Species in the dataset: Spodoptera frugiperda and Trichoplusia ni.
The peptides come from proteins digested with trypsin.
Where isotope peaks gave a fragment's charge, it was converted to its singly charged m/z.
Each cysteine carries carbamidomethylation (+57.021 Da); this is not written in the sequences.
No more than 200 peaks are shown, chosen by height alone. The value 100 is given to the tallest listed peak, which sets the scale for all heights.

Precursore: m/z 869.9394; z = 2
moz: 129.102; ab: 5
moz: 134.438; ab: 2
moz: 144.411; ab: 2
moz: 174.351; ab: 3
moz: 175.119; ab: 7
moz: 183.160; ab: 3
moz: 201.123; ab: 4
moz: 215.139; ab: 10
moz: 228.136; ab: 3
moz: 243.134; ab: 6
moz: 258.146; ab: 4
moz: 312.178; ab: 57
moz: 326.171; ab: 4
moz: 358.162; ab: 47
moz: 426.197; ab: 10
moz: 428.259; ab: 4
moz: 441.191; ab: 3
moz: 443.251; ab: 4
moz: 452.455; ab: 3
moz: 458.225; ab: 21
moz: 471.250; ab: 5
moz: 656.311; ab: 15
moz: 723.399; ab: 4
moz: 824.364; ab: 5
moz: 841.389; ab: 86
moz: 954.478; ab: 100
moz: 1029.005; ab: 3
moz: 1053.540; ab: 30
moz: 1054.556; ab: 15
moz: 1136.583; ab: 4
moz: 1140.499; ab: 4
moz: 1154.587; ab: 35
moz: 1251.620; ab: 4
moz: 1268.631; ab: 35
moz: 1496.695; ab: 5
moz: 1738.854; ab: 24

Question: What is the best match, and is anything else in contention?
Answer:
#1 IEDLNTVLGQTQDHR 99%

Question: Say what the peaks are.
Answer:
175.12 → y1
312.18 → y2
656.31 → y5
841.39 → y7
954.48 → y8
1053.54 → y9
1154.59 → y10
1268.63 → y11
243.13 → b2
358.16 → b3
471.25 → b4
824.36 → y7-NH3
1136.58 → y10-H2O
1251.62 → y11-NH3
215.14 → a2
443.25 → a4
201.12 → internal TV
228.14 → internal LN

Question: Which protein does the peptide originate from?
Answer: V-type proton ATPase subunit a (LOC118268468, A0A9R0F6C3, Spodoptera frugiperda), residues 281 to 295; it is shared, with other genes numbering 1.

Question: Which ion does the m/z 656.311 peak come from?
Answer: Ion: y5. m/z: 656.311. Corresponds to the last 5 residues (TQDHR), charge 1+.

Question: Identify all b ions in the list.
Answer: b2, b3 and b4.